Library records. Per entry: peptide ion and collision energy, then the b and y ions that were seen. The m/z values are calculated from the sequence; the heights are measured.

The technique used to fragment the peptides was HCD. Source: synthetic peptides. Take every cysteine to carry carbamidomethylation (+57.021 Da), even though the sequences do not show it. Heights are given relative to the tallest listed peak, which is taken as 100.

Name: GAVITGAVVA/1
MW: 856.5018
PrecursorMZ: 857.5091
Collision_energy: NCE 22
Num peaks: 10
228.134 2 b3
341.218 3 b4
416.250 1 y5
442.266 11 b5
499.287 4 b6
517.298 8 y6
570.325 36 b7
630.382 3 y7
669.393 100 b8
768.461 65 b9

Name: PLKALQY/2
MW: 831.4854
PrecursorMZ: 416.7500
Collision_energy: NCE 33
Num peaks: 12
182.081 100 y1
211.144 32 b2
262.184 10 b5++
310.140 15 y2
326.213 4 b6++
339.239 28 b3
410.276 53 b4
423.224 3 y3
523.360 22 b5
622.356 35 y5
651.419 12 b6
735.440 26 y6

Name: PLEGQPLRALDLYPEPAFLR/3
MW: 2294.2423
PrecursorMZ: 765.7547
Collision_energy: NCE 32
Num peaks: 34
175.119 6 y1
211.144 26 b2
302.184 8 y5++
340.187 13 b3
397.208 4 b4
415.232 16 y7++
435.271 2 y3
446.256 3 b8++
481.775 5 b9++
496.764 3 y8++
506.309 2 y4
525.267 8 b5
538.317 3 b10++
595.830 47 b11++
603.361 55 y5
652.372 11 b12++
732.404 7 y6
733.904 3 b13++
780.930 2 y13++
829.457 100 y7
837.472 2 y14++
885.999 32 y15++
891.505 2 b8
950.028 3 y16++
962.542 2 b9
978.539 26 y17++
992.520 9 y8
1043.060 47 y18++
1099.602 20 y19++
1105.604 13 y9
1190.653 14 b11
1220.631 4 y10
1303.737 14 b12
1466.800 11 b13

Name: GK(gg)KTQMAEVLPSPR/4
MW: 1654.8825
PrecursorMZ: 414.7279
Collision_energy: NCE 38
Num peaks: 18
175.119 17 y1
228.632 14 y4++
272.172 18 y2
300.167 3 b2
329.188 4 b5++
359.204 23 y3
394.708 1 b6++
399.229 1 y7++
428.262 2 b3
430.226 2 b7++
456.257 100 y4
494.748 2 b8++
529.309 2 b4
569.341 2 y5
657.368 4 b5
788.408 5 b6
859.445 5 b7
988.488 11 b8

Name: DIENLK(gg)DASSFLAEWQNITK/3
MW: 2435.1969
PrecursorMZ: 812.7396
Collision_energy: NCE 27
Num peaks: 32
147.113 11 y1
229.118 12 b2
248.160 24 y2
358.161 10 b3
361.245 4 y3
395.216 5 y6++
472.204 13 b4
475.287 19 y4
495.256 5 y8++
551.798 8 y9++
585.288 30 b5
603.346 21 y5
667.815 6 b11++
724.357 8 b12++
759.875 5 b13++
789.425 55 y6
827.426 9 b6
918.468 55 y7
926.465 8 y15++
942.453 5 b7
983.007 6 y16++
989.505 100 y8
1013.490 8 b8
1040.029 6 y17++
1095.029 7 b18++
1100.522 6 b9
1102.589 24 y9
1104.550 12 y18++
1187.554 8 b10
1334.622 17 b11
1336.690 4 y11
1447.706 4 b12